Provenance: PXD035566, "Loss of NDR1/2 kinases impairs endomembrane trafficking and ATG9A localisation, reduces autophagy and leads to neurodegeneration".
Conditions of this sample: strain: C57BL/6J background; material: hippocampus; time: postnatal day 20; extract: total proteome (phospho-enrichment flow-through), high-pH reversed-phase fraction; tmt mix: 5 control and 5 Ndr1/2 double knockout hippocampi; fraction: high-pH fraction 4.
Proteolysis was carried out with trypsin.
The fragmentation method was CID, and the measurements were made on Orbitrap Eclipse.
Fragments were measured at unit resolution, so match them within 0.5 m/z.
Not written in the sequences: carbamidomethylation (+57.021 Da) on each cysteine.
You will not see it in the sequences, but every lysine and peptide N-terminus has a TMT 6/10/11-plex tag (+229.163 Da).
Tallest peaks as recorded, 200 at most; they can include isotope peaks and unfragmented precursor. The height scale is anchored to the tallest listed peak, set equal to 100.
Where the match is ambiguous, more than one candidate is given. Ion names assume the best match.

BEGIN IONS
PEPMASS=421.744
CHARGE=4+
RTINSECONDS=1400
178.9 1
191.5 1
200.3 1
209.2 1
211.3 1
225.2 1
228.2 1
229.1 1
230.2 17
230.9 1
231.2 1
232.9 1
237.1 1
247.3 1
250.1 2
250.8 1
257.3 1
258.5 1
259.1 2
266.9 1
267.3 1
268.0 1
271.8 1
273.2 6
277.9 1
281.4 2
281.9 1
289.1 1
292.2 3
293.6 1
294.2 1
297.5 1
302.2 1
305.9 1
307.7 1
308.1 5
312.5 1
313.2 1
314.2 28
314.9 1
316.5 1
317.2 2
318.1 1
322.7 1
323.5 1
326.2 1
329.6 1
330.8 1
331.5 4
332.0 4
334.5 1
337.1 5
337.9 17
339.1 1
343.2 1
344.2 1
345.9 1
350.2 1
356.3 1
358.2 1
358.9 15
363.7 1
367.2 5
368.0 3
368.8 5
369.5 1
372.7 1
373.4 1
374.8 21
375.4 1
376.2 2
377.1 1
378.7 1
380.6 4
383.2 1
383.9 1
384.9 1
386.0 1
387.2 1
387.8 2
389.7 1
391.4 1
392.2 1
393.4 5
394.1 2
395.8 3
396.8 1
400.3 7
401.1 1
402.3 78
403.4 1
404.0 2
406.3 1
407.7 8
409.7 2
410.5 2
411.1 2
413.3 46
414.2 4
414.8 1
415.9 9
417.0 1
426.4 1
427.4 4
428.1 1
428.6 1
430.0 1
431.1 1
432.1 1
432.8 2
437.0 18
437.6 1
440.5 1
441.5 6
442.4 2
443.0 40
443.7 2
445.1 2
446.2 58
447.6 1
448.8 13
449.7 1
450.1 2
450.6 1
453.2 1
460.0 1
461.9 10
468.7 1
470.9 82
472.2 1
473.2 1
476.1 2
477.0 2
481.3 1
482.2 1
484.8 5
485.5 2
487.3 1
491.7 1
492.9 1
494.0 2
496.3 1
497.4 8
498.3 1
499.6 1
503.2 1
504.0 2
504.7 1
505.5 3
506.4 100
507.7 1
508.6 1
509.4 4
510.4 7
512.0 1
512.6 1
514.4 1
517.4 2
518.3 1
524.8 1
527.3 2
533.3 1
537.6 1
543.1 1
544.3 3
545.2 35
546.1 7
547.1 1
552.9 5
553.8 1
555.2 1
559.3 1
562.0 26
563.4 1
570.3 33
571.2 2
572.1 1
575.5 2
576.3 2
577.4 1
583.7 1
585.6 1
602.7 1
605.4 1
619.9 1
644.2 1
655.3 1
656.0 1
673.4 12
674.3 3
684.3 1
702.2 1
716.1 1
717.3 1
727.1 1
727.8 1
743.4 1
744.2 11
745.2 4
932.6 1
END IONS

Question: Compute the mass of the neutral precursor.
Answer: Subtract 1.00728 from the m/z and multiply the result by 4: 1682.947 Da.

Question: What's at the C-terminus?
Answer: K = lysine.

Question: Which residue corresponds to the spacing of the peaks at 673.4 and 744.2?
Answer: The interval measures 70.8 and matches alanine (A), residue mass 71.0.

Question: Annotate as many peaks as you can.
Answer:
376.2	y1
358.9	y4++
402.3	y5++
470.9	y6++
314.2	y6+++
506.4	y7++
337.9	y7+++
570.3	y8++
317.2	b1
446.2	b2
545.2	b3
673.4	b4
744.2	b5
484.8	b7++
437.0	b10+++
461.9	y6-H2O++
497.4	y7-H2O++
374.8	y8-H2O+++
527.3	b3-H2O
546.1	b3 iso1
674.3	b4 iso1
745.2	b5 iso1

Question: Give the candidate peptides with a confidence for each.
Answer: SEVQAHSPSRK (high)

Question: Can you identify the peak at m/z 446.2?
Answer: m/z 446.2, ion b2, the first 2 residues (SE), charge 1+.

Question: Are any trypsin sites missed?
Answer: 1 found, after R10.